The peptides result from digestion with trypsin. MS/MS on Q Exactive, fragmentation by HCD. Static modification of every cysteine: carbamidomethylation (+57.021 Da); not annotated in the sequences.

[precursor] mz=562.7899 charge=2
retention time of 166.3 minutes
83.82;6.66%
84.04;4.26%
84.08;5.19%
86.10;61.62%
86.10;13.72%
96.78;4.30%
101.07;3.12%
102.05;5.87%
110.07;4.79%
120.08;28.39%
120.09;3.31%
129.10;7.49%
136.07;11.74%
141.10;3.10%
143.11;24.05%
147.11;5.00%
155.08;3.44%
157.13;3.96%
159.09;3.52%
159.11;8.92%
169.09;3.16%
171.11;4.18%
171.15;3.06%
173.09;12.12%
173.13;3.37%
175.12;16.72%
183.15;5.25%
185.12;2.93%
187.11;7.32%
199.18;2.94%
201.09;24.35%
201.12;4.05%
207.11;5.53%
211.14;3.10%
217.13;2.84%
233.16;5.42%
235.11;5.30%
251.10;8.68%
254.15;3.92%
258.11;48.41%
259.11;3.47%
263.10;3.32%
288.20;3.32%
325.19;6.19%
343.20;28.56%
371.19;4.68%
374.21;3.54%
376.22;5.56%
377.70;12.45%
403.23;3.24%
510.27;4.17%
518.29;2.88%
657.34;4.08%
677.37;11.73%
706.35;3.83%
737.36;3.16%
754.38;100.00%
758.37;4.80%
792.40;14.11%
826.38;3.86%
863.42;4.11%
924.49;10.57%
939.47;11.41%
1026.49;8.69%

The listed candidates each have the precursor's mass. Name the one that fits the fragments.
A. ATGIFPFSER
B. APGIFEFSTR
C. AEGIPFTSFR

C, peptide AEGIPFTSFR. Matched ions (b and y): 3 for A, 3 for B and 9 for C.

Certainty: 0.99
Fragment assignments: 175.12 y1, 510.27 y4, 657.34 y5, 754.38 y6, 377.70 y6^2, 924.49 y8, 201.09 b2, 258.11 b3, 371.19 b4, 737.36 y6-NH3, 173.09 a2, 343.20 a4, 171.11 internal GI, 207.11 internal SF-CO, 235.11 internal SF, 84.04 immonium E-H2O, 86.10 immonium L/I, 102.05 immonium E, 120.08 immonium F